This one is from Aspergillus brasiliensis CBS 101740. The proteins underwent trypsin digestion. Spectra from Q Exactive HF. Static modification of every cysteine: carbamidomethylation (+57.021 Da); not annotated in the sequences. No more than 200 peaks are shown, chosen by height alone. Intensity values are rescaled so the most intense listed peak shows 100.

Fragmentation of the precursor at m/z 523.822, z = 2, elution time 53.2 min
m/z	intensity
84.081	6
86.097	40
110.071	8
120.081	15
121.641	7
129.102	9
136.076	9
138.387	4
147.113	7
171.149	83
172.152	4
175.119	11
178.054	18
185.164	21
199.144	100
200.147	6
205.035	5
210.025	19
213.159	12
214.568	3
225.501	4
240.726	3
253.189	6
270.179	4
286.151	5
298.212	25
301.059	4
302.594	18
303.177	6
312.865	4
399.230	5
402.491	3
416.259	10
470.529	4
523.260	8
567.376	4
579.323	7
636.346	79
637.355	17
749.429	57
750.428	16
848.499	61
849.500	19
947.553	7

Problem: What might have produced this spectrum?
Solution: VVVLGYIGAR (99%)

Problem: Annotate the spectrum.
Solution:
| m/z | ion |
|---|---|
| 86.097 | imm L/I |
| 136.076 | imm Y |
| 171.149 | a_2 |
| 172.152 | a_2 M+1 |
| 175.119 | y_1 |
| 185.164 | int VL-CO |
| 199.144 | b_2 |
| 200.147 | b_2 M+1 |
| 213.159 | int VL |
| 270.179 | int VLG |
| 286.151 | y_3-NH3 |
| 298.212 | b_3 |
| 303.177 | y_3 |
| 399.230 | y_4-NH3 |
| 416.259 | y_4 |
| 579.323 | y_5 |
| 636.346 | y_6 |
| 637.355 | y_6 M+1 |
| 749.429 | y_7 |
| 750.428 | y_7 M+1 |
| 848.499 | y_8 |
| 849.500 | y_8 M+1 |

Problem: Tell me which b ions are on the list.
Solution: b2 and b3.

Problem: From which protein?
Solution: Oxidoreductase molybdopterin-binding domain-containing protein (ASPBRDRAFT_173972, A0A1L9UNY7), residues 346 to 355.